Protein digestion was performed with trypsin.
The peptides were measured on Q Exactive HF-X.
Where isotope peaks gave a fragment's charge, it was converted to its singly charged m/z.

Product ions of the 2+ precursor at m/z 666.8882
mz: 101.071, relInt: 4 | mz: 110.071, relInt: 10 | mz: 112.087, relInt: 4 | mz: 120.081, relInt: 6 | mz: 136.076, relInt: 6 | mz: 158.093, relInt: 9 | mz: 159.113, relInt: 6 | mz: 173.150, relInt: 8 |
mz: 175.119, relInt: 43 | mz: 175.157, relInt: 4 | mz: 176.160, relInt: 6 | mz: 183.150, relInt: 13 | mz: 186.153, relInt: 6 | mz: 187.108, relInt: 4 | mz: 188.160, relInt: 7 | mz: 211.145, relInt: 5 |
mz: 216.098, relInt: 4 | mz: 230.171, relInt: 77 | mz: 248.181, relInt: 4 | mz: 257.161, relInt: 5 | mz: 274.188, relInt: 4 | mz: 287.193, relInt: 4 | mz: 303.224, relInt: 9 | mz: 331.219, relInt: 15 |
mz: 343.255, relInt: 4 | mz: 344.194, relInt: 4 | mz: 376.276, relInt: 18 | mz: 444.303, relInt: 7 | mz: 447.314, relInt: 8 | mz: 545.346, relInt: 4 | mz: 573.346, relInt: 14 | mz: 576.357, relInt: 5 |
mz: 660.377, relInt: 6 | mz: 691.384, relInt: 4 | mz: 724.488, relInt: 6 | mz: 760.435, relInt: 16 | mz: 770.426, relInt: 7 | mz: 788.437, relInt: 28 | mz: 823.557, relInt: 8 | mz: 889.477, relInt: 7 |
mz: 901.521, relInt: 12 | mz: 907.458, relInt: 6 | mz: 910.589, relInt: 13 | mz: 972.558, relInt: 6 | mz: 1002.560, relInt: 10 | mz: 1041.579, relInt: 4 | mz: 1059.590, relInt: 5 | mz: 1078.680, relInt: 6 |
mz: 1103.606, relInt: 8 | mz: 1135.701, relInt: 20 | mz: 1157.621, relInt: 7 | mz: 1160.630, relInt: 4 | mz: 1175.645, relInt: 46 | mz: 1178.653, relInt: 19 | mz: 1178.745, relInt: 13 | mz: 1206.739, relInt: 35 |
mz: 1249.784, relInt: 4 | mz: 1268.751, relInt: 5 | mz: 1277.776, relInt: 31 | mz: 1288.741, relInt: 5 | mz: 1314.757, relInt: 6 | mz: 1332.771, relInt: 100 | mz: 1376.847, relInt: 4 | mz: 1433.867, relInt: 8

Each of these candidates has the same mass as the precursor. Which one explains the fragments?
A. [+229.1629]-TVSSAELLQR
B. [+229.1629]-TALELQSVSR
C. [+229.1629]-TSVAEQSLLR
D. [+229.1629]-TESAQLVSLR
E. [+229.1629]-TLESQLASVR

E
How many b and y ions match? 3 for A, 4 for B, 3 for C, 3 for D and 14 for E.

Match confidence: near certain, 99%
Ions assigned: {"101.07": "Imm-Q", "112.09": "Imm-R-NH3", "158.09": "y(1)-NH3", "175.12": "y(1)", "230.17": "whole tag", "257.16": "y(2)-NH3", "274.19": "y(2)", "303.22": "a(1)", "331.22": "b(1)", "344.19": "y(3)-NH3", "444.30": "b(2)", "545.35": "y(5)", "573.35": "b(3)", "660.38": "b(4)", "760.44": "y(7)", "770.43": "b(5)-H2O", "788.44": "b(5)", "889.48": "y(8)", "901.52": "b(6)", "972.56": "b(7)", "1002.56": "y(9)", "1041.58": "b(8)-H2O", "1059.59": "b(8)", "1332.77": "prec"}